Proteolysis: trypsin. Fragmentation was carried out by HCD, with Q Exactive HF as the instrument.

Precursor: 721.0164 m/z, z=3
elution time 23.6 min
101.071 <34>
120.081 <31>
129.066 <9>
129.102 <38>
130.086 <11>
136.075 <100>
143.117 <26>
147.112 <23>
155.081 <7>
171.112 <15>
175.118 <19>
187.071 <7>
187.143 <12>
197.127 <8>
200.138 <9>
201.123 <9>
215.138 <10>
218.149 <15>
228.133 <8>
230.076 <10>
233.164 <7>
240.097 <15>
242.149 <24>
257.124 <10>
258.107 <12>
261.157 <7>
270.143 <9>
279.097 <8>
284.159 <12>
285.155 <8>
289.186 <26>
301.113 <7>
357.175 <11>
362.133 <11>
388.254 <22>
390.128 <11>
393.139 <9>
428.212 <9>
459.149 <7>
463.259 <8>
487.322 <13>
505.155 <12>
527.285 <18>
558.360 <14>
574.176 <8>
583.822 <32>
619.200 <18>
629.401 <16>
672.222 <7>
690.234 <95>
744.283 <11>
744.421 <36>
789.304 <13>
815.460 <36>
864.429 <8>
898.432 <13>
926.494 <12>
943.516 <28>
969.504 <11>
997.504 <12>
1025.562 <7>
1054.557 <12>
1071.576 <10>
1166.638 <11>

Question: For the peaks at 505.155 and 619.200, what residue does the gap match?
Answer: The match is asparagine (N): gap 114.045, residue mass 114.043.

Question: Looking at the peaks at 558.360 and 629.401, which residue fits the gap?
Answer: It works out to 71.041, which fits alanine (A) (residue mass 71.037).

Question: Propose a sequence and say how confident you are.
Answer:
1. (pyro)-QDYDNAVSTLQQADAAVVAAK (0.99)

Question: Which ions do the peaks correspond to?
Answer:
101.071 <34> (immonium Q)
120.081 <31> (?)
129.066 <9> (?)
129.102 <38> (y(1)-H2O)
130.086 <11> (y(1)-NH3)
136.075 <100> (immonium Y)
143.117 <26> (internal AV-CO)
147.112 <23> (y(1))
155.081 <7> (?)
171.112 <15> (internal AV)
175.118 <19> (?)
187.071 <7> (internal AD)
187.143 <12> (internal TL-CO)
197.127 <8> (internal TL-H2O)
200.138 <9> (y(2)-H2O)
201.123 <9> (y(2)-NH3)
215.138 <10> (internal TL)
218.149 <15> (y(2))
228.133 <8> (?)
230.076 <10> (internal DN)
233.164 <7> (?)
240.097 <15> (?)
242.149 <24> (internal LQ)
257.124 <10> (internal QQ)
258.107 <12> (internal ADA)
261.157 <7> (?)
270.143 <9> (?)
279.097 <8> (internal DY)
284.159 <12> (?)
285.155 <8> (internal NAV)
289.186 <26> (y(3))
301.113 <7> (internal DNA)
357.175 <11> (internal DAAV)
362.133 <11> (a(3))
388.254 <22> (y(4))
390.128 <11> (b(3))
393.139 <9> (internal YDN)
428.212 <9> (?)
459.149 <7> (?)
463.259 <8> (y(10)-H2O 2+)
487.322 <13> (y(5))
505.155 <12> (b(4))
527.285 <18> (y(11)-H2O 2+)
558.360 <14> (y(6))
574.176 <8> (?)
583.822 <32> (y(12)-H2O 2+)
619.200 <18> (b(5))
629.401 <16> (y(7))
672.222 <7> (b(6)-H2O)
690.234 <95> (b(6))
744.283 <11> (?)
744.421 <36> (y(8))
789.304 <13> (b(7))
815.460 <36> (y(9))
864.429 <8> (?)
898.432 <13> (?)
926.494 <12> (y(10)-NH3)
943.516 <28> (y(10))
969.504 <11> (?)
997.504 <12> (?)
1025.562 <7> (?)
1054.557 <12> (y(11)-NH3)
1071.576 <10> (y(11))
1166.638 <11> (?)

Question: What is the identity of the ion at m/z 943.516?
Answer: The signal at m/z 943.516 is annotated y(10): the last 10 residues (QADAAVVAAK), charge 1+.

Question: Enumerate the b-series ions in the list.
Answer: b3, b4, b5, b6 and b7.

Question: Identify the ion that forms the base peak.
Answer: m/z 136.075 corresponds to immonium Y, i.e. the immonium ion of tyrosine.